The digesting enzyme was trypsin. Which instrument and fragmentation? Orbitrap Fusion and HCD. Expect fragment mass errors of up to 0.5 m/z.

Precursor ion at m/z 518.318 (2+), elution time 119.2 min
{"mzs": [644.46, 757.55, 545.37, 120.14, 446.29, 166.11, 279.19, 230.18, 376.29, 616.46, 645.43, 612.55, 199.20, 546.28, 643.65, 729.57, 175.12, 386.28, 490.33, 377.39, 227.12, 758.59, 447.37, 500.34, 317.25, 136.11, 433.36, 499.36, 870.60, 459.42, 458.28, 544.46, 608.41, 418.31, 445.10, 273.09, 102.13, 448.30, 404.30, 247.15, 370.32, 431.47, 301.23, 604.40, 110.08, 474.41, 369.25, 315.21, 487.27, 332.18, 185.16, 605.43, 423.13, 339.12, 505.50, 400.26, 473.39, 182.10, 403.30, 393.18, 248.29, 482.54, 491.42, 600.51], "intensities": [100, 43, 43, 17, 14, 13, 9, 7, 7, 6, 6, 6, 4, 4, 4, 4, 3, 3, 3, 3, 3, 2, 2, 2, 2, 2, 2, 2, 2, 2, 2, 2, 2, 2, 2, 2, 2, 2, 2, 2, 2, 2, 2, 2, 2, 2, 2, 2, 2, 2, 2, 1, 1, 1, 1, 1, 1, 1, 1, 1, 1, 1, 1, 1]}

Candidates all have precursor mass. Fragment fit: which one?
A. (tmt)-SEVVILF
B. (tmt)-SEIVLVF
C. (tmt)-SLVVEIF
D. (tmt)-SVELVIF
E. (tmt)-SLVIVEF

Best fit: A
In terms of matched b and y ions, the counts are 9 for A, 4 for B, 5 for C, 7 for D and 3 for E.

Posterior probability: 95%
Fragment ions: 120.14 (imm. F) | 166.11 (y1+) | 279.19 (y2+) | 317.25 (b1+) | 446.29 (b2+) | 447.37 (b2+ isotope) | 545.37 (b3+) | 546.28 (b3+ isotope) | 616.46 (a4+) | 644.46 (b4+) | 645.43 (b4+ isotope) | 729.57 (a5+) | 757.55 (b5+) | 758.59 (b5+ isotope)